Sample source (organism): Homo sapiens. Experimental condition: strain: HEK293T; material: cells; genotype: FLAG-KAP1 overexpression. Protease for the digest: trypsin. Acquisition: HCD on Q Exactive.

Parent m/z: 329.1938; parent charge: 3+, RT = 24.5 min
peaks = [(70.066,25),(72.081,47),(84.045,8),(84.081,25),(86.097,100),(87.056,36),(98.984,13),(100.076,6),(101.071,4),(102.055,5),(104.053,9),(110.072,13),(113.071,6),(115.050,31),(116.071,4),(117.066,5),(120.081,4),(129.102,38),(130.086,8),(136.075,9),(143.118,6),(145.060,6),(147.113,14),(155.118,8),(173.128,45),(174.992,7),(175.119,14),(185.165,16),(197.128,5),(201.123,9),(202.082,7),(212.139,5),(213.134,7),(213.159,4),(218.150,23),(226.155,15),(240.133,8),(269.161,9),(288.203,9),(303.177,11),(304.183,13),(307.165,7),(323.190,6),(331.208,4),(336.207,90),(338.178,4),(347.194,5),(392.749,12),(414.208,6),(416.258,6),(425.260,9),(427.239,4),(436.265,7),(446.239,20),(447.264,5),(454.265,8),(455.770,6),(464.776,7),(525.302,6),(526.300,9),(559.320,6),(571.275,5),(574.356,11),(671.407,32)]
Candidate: GGSLPKVEAK
Reliability: 99%
Not ruled out: none
PTMs: none
Intensity explained: 65%
Bonds covered: 8 of 9
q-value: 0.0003
Protein: Nucleophosmin (NPM1, P06748)
Protein positions: 258-267
Organism: Homo sapiens
Neutral mass: 984.560 Da
Labelled peaks: 70.066 Imm-P, 72.081 Imm-V, 84.045 Imm-E-H2O, 84.081 Imm-K-NH3, 86.097 Imm-L/I, 87.056 a2, 102.055 Imm-E, 115.050 b2, 117.066 internal-GS-CO, 129.102 y1-H2O, 130.086 y1-NH3, 145.060 internal-GS, 147.113 y1, 201.123 y2-NH3, 202.082 b3, 218.150 y2, 226.155 internal-PK, 323.190 parent-H2O^3, 336.207 y6^2, 347.194 y3, 392.749 y7^2, 436.265 y8^2, 454.265 internal-PKVE, 455.770 y9-H2O^2, 464.776 y9^2, 525.302 internal-PKVEA, 574.356 y5, 671.407 y6